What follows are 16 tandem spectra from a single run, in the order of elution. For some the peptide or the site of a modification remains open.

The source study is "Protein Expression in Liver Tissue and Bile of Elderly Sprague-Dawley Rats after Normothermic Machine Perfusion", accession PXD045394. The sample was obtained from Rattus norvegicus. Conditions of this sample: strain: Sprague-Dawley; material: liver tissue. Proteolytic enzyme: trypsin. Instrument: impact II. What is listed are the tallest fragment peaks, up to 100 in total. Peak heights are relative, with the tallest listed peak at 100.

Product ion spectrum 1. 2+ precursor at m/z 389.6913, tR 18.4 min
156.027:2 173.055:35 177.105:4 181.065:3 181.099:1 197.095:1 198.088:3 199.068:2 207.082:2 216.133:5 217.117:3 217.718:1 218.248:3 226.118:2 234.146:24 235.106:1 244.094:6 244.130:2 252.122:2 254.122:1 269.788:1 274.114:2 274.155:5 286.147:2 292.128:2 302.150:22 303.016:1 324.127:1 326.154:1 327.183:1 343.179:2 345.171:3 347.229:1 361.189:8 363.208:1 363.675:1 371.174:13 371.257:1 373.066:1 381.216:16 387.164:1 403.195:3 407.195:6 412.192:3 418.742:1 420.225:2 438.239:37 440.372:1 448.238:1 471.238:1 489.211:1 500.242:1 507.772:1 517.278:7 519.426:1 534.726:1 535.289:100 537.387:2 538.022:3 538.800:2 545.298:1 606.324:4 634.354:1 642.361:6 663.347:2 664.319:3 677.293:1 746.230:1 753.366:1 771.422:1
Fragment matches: 535.29 -> y5; 438.24 -> y4; 173.06 -> b2; 234.15 -> y2; 302.15 -> internal PGF; 381.22 -> y3; 517.28 -> y5-18; 244.09 -> b3; 216.13 -> y2-18; 606.32 -> y6; 217.12 -> y2-17; 292.13 -> internal GFS; 226.12 -> internal GAP; 420.23 -> y4-18; 663.35 -> y7; 363.21 -> y3-18
Best hit: DGAPGFSK (90%)

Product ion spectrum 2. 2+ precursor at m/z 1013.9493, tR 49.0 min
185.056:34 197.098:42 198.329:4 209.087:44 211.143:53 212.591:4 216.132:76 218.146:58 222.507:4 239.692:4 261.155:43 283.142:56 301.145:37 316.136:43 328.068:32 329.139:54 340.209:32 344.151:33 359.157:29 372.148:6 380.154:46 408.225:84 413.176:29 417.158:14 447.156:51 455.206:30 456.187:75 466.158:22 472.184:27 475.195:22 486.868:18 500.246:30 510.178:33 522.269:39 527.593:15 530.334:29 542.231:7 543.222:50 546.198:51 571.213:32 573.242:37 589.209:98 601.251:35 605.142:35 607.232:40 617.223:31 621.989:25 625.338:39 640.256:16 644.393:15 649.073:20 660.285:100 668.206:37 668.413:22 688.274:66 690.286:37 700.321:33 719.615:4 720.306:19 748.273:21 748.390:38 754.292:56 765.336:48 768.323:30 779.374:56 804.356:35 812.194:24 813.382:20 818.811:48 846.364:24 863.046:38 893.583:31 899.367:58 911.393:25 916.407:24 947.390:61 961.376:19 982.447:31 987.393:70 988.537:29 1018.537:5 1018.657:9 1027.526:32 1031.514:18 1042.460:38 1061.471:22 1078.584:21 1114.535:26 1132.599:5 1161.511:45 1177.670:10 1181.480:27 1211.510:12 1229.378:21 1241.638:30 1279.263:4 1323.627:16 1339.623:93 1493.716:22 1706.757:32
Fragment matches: 660.29 -> b12^2; 589.21 -> b5; 1339.62 -> y12; 408.23 -> y3; 216.13 -> a2; 688.27 -> b6; 779.37 -> y7; 1161.51 -> b10; 261.16 -> y2; 522.27 -> y4; 1042.46 -> b9-18; 359.16 -> b3; 1114.54 -> y10
Best hit: DKDDDVPQFTSAGENFNK (99%)

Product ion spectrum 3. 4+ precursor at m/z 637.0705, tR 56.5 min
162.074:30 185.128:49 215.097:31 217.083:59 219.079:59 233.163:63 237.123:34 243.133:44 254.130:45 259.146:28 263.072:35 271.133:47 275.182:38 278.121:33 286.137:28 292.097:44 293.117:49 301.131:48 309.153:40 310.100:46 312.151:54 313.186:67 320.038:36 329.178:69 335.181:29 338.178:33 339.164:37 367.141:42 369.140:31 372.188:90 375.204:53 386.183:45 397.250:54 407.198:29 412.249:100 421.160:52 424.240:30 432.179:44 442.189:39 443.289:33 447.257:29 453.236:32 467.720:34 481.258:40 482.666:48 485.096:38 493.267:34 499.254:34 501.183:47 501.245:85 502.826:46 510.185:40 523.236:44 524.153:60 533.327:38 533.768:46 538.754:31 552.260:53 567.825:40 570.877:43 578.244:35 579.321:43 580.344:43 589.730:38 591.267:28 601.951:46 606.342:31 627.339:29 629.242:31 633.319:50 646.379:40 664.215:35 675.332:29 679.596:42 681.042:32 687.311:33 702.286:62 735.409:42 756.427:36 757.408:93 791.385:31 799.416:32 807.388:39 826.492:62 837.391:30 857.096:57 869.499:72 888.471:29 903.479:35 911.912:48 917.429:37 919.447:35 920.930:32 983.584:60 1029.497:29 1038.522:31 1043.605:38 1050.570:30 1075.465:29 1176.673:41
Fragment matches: 412.25 -> b4; 313.19 -> b3; 633.32 -> y6; 185.13 -> b2; 917.43 -> y9-17; 447.26 -> y4
Best hit: AIQVYYNPDQPPKPGMIEGATQK (60%)

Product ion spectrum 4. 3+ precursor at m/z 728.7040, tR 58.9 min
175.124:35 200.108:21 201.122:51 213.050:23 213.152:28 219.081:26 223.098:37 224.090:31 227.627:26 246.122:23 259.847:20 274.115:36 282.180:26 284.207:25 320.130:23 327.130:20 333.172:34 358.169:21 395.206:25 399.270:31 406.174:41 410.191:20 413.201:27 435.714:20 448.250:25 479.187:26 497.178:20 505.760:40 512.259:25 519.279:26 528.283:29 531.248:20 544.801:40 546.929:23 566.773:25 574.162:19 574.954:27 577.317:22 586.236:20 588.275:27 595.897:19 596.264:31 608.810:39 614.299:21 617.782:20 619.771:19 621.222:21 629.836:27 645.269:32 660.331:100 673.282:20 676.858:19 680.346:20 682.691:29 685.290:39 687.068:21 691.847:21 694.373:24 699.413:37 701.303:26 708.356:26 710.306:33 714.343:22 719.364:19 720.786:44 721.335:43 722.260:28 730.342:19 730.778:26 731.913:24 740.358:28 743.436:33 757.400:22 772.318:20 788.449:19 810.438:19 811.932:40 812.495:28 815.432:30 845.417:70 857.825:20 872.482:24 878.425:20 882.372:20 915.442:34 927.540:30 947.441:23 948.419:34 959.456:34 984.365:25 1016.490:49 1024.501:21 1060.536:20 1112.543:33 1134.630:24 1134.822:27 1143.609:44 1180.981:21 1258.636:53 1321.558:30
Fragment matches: 660.33 -> b6; 845.42 -> b8; 1016.49 -> y11; 959.46 -> y10; 1112.54 -> y12-17; 448.25 -> y4; 714.34 -> b7-17; 878.43 -> y18-17^2
Best hit: GQILTM(+15.99)ANPIIGNGGAPDTTAR (60%)

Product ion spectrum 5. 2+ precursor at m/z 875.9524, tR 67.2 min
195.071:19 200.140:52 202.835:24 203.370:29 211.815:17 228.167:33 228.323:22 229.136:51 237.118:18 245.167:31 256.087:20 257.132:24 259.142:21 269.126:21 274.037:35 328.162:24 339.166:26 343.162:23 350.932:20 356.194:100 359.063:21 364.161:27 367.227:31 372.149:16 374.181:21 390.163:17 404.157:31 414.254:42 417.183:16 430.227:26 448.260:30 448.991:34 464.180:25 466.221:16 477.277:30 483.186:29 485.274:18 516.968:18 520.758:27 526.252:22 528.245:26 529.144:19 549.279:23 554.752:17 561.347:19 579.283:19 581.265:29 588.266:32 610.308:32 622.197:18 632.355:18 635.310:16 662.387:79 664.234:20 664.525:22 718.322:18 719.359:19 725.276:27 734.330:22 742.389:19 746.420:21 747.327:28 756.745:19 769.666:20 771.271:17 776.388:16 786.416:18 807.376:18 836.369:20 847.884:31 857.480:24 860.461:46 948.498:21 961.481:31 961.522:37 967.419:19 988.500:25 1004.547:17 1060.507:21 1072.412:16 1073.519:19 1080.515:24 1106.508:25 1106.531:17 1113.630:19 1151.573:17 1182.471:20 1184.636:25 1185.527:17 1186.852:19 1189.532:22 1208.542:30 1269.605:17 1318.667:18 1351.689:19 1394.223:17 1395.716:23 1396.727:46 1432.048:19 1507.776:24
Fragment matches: 356.19 -> b3; 662.39 -> y6; 200.14 -> a2; 448.26 -> y4; 339.17 -> b3-17; 1395.72 -> y13; 579.28 -> b6-18; 561.35 -> y5
Best hit: NLQPGSEYTVTLMAVK (90%)

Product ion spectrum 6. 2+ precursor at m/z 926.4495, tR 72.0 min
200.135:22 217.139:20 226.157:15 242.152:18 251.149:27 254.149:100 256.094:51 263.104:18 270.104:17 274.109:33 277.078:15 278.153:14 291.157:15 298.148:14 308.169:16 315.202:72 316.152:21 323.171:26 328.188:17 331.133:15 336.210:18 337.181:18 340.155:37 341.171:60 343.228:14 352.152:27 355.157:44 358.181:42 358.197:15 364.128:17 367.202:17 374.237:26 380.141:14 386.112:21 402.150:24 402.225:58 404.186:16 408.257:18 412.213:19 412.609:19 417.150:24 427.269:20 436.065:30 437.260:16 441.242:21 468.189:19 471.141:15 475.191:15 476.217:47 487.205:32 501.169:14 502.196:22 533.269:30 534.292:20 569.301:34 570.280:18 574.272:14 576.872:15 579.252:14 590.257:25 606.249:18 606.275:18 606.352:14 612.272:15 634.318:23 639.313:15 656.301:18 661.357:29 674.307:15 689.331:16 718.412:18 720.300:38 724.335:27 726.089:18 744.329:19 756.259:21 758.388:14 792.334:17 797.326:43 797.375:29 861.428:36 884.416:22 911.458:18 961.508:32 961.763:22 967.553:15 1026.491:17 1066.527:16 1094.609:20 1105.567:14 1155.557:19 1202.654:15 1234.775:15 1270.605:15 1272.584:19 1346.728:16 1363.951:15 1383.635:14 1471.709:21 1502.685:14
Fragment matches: 315.20 -> y3; 533.27 -> y5; 797.38 -> y7; 1155.56 -> y10; 1270.61 -> y11
Best hit: GAPGVSIDMNITYMSPAK (90%)

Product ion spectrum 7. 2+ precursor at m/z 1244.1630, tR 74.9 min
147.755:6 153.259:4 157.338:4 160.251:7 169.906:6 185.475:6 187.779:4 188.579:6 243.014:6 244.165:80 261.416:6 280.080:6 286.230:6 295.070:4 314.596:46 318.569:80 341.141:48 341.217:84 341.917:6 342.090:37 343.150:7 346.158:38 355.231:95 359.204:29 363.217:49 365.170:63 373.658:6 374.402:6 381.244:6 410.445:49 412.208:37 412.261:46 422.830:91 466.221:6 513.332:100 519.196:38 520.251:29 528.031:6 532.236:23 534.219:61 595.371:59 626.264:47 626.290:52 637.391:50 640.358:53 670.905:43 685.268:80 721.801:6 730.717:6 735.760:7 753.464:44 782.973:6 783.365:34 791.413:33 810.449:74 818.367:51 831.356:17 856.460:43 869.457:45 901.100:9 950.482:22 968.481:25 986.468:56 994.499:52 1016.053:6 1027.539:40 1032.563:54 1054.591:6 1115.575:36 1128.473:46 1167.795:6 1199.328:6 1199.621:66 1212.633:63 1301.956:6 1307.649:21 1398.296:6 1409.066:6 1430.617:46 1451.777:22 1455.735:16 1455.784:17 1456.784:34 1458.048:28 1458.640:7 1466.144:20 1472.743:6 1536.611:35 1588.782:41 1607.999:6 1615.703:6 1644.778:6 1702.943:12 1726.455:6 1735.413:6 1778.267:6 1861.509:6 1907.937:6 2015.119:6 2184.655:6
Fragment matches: 355.23 -> b4; 341.22 -> y3; 244.17 -> y2; 1199.62 -> y21-18^2; 1032.56 -> b9; 640.36 -> y6; 412.26 -> y4; 753.46 -> y7; 1455.78 -> y13; 1702.94 -> y15-18
Best hit: AAVLWEPHKPFTIEDIEVAPPK (90%)

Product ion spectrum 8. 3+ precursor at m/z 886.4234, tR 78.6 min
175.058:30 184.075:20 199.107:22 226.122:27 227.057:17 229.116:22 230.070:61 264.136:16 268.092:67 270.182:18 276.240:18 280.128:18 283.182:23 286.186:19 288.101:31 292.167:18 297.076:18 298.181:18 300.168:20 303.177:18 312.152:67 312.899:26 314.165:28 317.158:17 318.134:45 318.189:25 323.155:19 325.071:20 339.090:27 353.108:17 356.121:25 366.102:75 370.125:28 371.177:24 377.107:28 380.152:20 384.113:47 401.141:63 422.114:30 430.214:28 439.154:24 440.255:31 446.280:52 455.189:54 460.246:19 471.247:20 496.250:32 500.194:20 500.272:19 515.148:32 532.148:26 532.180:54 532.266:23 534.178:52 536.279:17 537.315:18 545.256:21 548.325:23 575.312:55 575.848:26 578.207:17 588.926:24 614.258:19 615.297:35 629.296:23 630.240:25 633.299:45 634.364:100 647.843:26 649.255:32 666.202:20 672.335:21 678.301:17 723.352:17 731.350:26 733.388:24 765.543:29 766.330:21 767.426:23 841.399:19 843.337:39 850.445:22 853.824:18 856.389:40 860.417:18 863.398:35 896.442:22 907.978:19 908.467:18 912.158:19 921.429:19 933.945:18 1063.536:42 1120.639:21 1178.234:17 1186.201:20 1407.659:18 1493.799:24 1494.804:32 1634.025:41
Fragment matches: 401.14 -> b4; 575.31 -> y4; 532.18 -> b5; 446.28 -> y3; 384.11 -> b4-17; 1063.54 -> y19^2; 856.39 -> b16-17^2; 843.34 -> b8; 515.15 -> b5-17; 1494.80 -> y13 isotope; 1493.80 -> y13; 850.45 -> y15-18^2; 907.98 -> y16^2
Best hit: DNGNMPDVPSHPQEPLGPSLEWLK (45%); alternatively DNGNMPDVPSHPQEPLGPSLEWIK (45%)
The I/L forms fit the peaks equally well.

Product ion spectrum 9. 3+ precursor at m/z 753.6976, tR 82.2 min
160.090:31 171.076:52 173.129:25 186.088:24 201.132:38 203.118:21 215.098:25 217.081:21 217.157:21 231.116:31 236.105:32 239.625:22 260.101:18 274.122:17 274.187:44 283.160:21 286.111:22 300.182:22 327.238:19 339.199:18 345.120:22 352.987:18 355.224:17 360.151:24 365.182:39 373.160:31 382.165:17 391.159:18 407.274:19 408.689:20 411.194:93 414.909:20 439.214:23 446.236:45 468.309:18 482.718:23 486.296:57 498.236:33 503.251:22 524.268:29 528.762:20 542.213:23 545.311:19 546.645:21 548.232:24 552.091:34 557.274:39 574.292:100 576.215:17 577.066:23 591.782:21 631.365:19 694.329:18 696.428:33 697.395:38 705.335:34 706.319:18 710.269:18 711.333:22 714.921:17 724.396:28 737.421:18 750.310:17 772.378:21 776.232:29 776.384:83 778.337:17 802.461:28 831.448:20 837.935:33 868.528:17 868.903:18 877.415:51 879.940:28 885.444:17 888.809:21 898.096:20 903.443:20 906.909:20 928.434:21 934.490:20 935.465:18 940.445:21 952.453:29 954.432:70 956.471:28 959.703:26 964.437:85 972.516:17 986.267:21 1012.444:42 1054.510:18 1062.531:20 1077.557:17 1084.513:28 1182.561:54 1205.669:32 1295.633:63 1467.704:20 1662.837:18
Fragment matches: 574.29 -> y5; 411.19 -> b4; 964.44 -> y9; 776.38 -> y7; 1295.63 -> b12; 1182.56 -> b11; 877.42 -> y8; 446.24 -> y4; 274.19 -> y2; 557.27 -> y5-17; 705.34 -> y6; 524.27 -> b5; 952.45 -> b9; 439.21 -> y8^2; 591.78 -> b11^2; 1077.56 -> y10
Best hit: (-17.03)-QAEVLGYHAMVLSTAMQGDVR (99%)

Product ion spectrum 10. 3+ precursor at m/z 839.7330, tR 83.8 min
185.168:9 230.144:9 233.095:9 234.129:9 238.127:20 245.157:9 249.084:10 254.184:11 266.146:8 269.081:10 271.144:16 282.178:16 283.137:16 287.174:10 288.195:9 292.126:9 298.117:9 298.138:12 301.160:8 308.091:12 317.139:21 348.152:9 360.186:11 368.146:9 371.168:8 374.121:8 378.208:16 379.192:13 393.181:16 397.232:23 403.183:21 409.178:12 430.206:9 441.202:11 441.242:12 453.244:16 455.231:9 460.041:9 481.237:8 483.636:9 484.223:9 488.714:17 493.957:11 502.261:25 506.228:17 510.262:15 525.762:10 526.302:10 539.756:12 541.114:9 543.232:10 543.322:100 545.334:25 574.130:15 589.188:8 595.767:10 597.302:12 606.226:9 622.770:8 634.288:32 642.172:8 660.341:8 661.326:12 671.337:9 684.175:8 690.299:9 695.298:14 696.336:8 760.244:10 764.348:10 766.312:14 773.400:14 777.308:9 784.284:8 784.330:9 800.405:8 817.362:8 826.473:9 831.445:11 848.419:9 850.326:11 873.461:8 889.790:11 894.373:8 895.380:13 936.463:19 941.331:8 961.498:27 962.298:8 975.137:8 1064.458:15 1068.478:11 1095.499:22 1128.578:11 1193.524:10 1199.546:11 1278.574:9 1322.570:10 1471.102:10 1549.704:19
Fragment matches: 961.50 -> y9; 502.26 -> b4; 1095.50 -> b9; 403.18 -> b3; 238.13 -> a2; 488.71 -> b8-18^2; 764.35 -> b6; 660.34 -> y6
Best hit: HQHVFDETTLNSFMGLGQAAWK (90%)

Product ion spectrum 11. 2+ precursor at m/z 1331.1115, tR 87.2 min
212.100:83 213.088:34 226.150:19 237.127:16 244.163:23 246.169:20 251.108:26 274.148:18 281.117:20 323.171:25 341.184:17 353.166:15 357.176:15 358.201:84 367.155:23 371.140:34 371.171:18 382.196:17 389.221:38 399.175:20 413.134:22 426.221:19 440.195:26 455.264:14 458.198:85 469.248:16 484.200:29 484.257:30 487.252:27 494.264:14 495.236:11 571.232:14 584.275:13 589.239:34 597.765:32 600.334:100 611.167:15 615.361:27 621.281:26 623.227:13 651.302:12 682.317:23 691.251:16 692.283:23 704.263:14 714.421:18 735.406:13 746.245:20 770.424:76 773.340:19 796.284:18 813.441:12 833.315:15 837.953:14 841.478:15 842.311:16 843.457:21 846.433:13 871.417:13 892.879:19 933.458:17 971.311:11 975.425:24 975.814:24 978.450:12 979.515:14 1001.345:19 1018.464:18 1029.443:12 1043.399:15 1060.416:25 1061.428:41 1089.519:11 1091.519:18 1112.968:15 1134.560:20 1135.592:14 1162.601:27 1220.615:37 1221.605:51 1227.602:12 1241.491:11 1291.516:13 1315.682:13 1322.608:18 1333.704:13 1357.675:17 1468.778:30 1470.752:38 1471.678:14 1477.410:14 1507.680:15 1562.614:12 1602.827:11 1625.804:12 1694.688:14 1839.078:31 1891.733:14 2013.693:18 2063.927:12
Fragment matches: 600.33 -> y5; 458.20 -> b4; 1470.75 -> y13; 1220.62 -> y11; 589.24 -> b5; 487.25 -> y4; 440.20 -> b4-18; 244.16 -> y2; 371.17 -> b3; 1322.61 -> precursor-17^2; 341.18 -> y3-17; 469.25 -> y4-18; 1043.40 -> b9-17; 353.17 -> b3-18; 841.48 -> y8; 357.18 -> internal ENL; 833.32 -> b7; 571.23 -> b5-18; 704.26 -> b6; 1315.68 -> y12-18; 1333.70 -> y12
Best hit: SPWSMDENLMHISYEAGILENPK (99%)

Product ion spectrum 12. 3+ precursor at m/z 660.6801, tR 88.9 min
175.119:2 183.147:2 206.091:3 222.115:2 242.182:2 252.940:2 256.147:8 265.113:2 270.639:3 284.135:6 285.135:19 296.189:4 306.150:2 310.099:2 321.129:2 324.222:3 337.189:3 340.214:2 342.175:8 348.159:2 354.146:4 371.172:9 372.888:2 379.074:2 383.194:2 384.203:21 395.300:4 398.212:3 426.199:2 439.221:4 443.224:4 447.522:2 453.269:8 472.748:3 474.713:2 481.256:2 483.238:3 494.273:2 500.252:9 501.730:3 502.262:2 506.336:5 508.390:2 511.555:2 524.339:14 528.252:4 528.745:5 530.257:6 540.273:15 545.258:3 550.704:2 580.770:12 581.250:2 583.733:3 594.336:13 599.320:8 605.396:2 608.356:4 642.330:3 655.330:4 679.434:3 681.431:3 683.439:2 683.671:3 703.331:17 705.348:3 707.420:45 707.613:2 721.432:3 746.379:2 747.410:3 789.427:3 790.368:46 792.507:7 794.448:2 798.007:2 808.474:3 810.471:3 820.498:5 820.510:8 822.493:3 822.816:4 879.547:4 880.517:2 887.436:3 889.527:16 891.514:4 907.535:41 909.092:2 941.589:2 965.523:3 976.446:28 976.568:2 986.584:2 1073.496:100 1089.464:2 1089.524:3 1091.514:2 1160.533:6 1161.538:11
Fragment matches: 1073.50 -> y8; 790.37 -> y6; 707.42 -> b6; 907.54 -> b8; 976.45 -> y7; 384.20 -> b3; 285.14 -> b2; 703.33 -> y5; 889.53 -> b8-18; 540.27 -> y4; 524.34 -> internal PLLLS; 594.34 -> b5; 580.77 -> y9^2; 371.17 -> internal SPW; 820.51 -> b7; 792.51 -> a7; 1160.53 -> y9; 528.75 -> y8-17^2; 528.25 -> y8-18^2; 439.22 -> y3; 270.64 -> y4^2; 986.58 -> b9-18; 481.26 -> b4; 175.12 -> y1
Best hit: FHVPLLLSPWSYTTYR (99%)

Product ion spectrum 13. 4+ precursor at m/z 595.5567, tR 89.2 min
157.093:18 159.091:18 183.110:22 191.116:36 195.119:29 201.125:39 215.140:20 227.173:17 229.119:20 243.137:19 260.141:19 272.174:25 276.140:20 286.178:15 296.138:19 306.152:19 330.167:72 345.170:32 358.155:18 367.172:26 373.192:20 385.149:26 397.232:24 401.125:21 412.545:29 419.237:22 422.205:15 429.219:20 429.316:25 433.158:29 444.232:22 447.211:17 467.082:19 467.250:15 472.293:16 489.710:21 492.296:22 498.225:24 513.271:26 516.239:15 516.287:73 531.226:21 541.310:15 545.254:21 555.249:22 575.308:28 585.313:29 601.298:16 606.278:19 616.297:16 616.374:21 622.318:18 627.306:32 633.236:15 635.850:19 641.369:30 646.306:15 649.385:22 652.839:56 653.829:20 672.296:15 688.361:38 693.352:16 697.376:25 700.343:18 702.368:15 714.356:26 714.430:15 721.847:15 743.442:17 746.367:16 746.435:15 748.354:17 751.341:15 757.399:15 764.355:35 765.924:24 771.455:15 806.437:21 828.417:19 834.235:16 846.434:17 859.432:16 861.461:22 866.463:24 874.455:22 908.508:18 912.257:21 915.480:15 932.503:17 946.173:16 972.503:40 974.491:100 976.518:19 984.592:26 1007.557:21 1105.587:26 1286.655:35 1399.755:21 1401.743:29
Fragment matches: 974.49 -> y9; 652.84 -> y12^2; 201.13 -> a2; 1286.66 -> y12-18; 764.36 -> y7; 627.31 -> y6; 765.92 -> y14^2; 1399.76 -> y13-18; 229.12 -> b2; 429.22 -> b4-18; 243.14 -> y2-18; 159.09 -> imm(W); 746.37 -> y7-18; 859.43 -> y8-18; 757.40 -> y14-17^2
Best hit: EVAFWSELLAMKPLHAGHTEL (90%)

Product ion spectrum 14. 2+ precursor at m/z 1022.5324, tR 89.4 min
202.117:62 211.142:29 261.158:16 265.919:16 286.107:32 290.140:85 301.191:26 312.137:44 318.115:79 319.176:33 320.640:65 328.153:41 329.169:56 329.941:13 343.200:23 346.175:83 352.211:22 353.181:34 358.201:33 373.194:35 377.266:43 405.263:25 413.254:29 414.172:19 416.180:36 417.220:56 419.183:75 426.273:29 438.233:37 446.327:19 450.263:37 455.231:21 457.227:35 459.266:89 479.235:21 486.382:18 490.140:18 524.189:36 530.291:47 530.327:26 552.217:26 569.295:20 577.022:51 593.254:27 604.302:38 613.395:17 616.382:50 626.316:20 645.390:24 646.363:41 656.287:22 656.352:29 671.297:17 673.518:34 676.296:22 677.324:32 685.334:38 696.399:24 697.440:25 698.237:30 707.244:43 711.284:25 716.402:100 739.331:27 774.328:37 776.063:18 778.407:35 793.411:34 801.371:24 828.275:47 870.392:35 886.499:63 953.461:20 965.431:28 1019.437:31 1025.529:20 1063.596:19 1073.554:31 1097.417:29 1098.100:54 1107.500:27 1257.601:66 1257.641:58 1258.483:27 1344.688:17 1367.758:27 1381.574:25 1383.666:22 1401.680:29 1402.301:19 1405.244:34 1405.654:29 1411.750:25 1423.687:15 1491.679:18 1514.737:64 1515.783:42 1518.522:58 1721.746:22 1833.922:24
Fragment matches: 716.40 -> y6; 459.27 -> b4; 290.14 -> y2; 419.18 -> y3; 886.50 -> y8; 1257.64 -> y12; 530.29 -> b5; 793.41 -> y16^2; 1401.68 -> y14; 211.14 -> b2; 1833.92 -> y18; 1383.67 -> y14-18; 1344.69 -> y13
Best hit: LPFTALGSGQDAAVALLEDR (99%)

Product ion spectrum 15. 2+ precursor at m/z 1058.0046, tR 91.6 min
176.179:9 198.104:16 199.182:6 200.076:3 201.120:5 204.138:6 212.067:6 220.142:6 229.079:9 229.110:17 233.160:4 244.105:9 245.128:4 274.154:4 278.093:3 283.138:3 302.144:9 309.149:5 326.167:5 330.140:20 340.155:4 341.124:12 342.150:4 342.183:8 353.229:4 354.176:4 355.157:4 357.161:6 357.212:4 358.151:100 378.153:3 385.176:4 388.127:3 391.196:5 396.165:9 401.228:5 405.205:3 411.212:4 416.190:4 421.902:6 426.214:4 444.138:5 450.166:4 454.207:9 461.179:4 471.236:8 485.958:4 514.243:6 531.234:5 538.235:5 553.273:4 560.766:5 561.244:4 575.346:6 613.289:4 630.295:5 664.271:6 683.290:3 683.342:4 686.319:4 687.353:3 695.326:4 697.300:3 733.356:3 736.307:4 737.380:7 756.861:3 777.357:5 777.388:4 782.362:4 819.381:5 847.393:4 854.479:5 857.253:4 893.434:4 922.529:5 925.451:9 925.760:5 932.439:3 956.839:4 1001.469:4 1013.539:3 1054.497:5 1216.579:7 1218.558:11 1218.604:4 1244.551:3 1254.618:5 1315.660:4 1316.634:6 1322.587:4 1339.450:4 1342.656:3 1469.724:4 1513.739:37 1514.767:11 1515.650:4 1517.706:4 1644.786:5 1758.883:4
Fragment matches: 358.15 -> b3; 1513.74 -> y13; 341.12 -> b3-17; 454.21 -> b4-17; 925.45 -> y8; 471.24 -> b4; 342.18 -> internal IMP; 737.38 -> y6; 1216.58 -> y10; 391.20 -> internal VYQ; 1644.79 -> y14; 782.36 -> b7-18; 1315.66 -> y11
Best hit: NGWIMPTVYQGMYNAITR (90%)

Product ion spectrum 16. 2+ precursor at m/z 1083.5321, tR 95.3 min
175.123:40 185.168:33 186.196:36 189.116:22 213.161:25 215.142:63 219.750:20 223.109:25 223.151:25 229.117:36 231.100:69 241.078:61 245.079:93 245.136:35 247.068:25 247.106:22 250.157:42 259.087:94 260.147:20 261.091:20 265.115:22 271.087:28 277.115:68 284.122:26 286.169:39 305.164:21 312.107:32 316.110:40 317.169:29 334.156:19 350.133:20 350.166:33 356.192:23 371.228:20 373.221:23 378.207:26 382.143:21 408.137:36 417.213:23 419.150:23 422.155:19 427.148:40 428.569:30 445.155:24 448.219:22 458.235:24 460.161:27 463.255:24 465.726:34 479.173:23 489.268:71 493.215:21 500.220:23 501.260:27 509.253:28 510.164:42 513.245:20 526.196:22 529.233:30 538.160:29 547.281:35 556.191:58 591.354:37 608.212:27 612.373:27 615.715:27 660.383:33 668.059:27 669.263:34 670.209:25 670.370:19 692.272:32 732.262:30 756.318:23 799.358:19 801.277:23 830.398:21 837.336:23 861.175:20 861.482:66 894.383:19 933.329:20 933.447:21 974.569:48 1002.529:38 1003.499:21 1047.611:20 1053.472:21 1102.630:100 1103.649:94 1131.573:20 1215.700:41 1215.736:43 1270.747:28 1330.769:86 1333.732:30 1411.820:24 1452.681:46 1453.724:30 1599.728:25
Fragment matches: 1102.63 -> y11; 259.09 -> b2; 1330.77 -> y13; 231.10 -> a2; 861.48 -> y8; 241.08 -> b2-18; 556.19 -> b5-18; 974.57 -> y9; 1215.74 -> y12; 316.11 -> internal EAD; 427.15 -> b4-18; 591.35 -> y5; 408.14 -> internal DEY; 1411.82 -> y14-18; 445.16 -> b4; 356.19 -> internal GALN; 479.17 -> internal ADEY; 933.33 -> b8-18
Best hit: EEADEYVDIGALNGVFVLGR (90%)